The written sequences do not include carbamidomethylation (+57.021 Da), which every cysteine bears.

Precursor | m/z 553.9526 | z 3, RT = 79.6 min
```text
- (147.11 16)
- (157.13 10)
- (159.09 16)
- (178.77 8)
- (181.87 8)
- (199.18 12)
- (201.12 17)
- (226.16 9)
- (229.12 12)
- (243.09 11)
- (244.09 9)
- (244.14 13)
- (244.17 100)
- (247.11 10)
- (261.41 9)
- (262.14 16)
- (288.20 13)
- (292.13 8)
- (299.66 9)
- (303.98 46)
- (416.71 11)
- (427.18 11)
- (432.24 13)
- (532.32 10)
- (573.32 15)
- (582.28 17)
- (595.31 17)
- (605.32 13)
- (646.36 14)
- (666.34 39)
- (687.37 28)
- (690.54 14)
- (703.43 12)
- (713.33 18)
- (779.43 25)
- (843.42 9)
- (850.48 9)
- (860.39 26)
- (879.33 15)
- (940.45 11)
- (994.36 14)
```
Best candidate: TTIHEMFLNTLDPK
Confidence: 99%
Modifications: none
Chemical formula: C74H118N18O23S
Mass error: +1.3 ppm
Share of listed intensity explained: 33%
Backbone bonds with an ion: 7 of 13
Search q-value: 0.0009
Protein: Acyl-coenzyme A thioesterase 9, mitochondrial (ACOT9, Q3SWX2)
Residues whose order the peaks leave open: T1-E5, T10-D12
Annotation: 244.17 y_2, 687.37 y_6, 860.39 b_7, 713.33 b_6, 582.28 b_5, 147.11 y_1, 573.32 y_5, 226.16 y_2-18

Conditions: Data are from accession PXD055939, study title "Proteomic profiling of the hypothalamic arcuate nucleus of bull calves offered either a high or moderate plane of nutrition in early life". Sample origin: Bos taurus. Sample details: material: hypothalamic arcuate nucleus. Proteins were cut into peptides with trypsin. Instrument = Q Exactive HF; fragmentation = HCD.